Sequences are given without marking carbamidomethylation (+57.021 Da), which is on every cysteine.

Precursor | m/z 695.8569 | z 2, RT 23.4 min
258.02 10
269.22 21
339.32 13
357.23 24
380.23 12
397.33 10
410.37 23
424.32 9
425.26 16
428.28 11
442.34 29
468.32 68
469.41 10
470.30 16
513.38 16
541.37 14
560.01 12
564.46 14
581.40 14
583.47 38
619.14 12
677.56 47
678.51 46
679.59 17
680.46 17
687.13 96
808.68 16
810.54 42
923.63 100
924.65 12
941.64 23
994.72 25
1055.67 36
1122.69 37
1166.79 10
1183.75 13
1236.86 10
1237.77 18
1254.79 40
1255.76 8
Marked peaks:
y2: 269.22
y3: 397.33
y4: 468.32
y5: 583.47
y7: 810.54
y8: 941.64
y9: 1055.67
y10: 1183.75
y11: 1254.79
b5: 581.40
b7: 808.68
b8: 923.63
b9: 994.72
b10: 1122.69
y6-NH3: 680.46
y10-NH3: 1166.79
y11-NH3: 1237.77
b5-NH3: 564.46
b6-NH3: 677.56
b11^2 or y11-H2O^2: 619.14
parent-H2O^2: 687.13
y4 M+1: 469.41
b8 M+1: 924.65
y11 M+1: 1255.76
Call: K(+8.01)AQNMINDAQNK(+8.01)
Assignment confidence: firm, 99%
Calculated mass: 1389.7005 Da | Intensity explained: 72% | Bonds covered: 9 of 11 | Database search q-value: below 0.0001 | Stretches of unproven order: I6-N7, N11-K12

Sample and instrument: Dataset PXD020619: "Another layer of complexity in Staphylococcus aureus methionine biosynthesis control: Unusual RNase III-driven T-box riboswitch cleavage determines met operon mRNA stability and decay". The origin of the sample is Staphylococcus aureus subsp. aureus str. Newman. enzyme=trypsin. Peptide fragmentation: CID. Low-resolution MS/MS; allow 0.5 m/z on fragment masses.